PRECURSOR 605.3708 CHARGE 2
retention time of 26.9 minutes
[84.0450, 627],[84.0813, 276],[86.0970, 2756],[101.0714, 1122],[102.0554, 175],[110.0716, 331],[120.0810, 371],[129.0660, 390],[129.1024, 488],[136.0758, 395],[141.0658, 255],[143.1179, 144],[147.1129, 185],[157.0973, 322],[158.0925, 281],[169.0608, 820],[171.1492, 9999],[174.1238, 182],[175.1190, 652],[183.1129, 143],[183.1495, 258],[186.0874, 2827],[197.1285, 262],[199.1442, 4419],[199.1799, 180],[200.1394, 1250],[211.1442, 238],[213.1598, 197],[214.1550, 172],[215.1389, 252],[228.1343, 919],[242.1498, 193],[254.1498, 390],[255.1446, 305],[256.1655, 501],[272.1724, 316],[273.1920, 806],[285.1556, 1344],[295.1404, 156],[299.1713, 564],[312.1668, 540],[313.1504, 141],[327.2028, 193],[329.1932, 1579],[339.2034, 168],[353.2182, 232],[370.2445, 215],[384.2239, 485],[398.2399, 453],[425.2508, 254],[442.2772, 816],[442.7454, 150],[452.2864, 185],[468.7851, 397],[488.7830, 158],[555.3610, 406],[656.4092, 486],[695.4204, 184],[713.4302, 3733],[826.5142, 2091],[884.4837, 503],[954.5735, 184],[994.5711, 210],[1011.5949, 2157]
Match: VVGQLGTILGPR
Confidence in the match: almost certain, 99%
Runners-up: none
Mass error: +2.4 ppm; Bond coverage: 10 of 11; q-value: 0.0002; Protein: Large ribosomal subunit protein uL1 (rplA, A0A191W0Z2); Neutral mass: 1208.727 Da; Order not shown by the fragments: none
Assignments:
imm. Q-NH3: 84.0450
imm. L/I: 86.0970
imm. Q: 101.0714
internal VG-CO: 129.1024
internal VG: 157.0973
y1-NH3: 158.0925
a2: 171.1492
y1: 175.1190
internal GQ: 186.0874
internal TI-H2O: 197.1285
b2: 199.1442
internal QL-CO: 214.1550
internal TI: 215.1389
internal QL: 242.1498
y2-NH3: 255.1446
b3: 256.1655
y2: 272.1724
internal VGQ: 285.1556
internal GQL: 299.1713
y3-NH3: 312.1668
y3: 329.1932
b4: 384.2239
internal VGQL: 398.2399
y4-NH3: 425.2508
y4: 442.2772
y9-H2O^2+: 468.7851
y5: 555.3610
y6: 656.4092
y7-H2O: 695.4204
y7: 713.4302
y8: 826.5142
y9: 954.5735
y10-NH3: 994.5711
y10: 1011.5949

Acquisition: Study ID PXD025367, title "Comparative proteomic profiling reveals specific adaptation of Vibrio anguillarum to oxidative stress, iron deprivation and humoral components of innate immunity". The sample originates from Vibrio anguillarum. enzyme=trypsin. Instrument and fragmentation method: Q Exactive, HCD.